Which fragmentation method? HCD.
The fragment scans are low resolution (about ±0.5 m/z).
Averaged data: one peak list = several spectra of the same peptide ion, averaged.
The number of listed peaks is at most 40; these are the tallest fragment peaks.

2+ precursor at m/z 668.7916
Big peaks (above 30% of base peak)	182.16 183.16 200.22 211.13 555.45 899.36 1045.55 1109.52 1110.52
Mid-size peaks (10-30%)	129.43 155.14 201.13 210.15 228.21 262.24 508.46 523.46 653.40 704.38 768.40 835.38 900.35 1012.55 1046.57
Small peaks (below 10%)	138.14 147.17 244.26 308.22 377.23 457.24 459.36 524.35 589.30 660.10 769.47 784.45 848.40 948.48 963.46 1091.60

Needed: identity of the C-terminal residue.
K = lysine.

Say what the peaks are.
147.17: y(1), 262.24: y(2), 377.23: y(3), 653.40: y(5), 768.40: y(6), 899.36: y(7), 1012.55: y(8), 1109.52: y(9), 555.45: y(9)(2+), 228.21: b(2), 244.26: y(2)-H2O, 1091.60: y(9)-H2O, 210.15: b(2)-H2O, 211.13: b(2)-NH3, 308.22: b(3)-NH3, 200.22: a(2), 660.10: parent-H2O(2+), 769.47: y(6) iso1, 900.35: y(7) iso1, 1110.52: y(9) iso1

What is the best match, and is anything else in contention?
* QVPLMDEM[Oxidation]DDK (98%)

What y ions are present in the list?
y1, y2, y3, y5, y6, y7, y8 and y9.

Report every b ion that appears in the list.
b2.

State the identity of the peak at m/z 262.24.
m/z 262.24 = y(2); the last 2 residues (DK), charge 1+.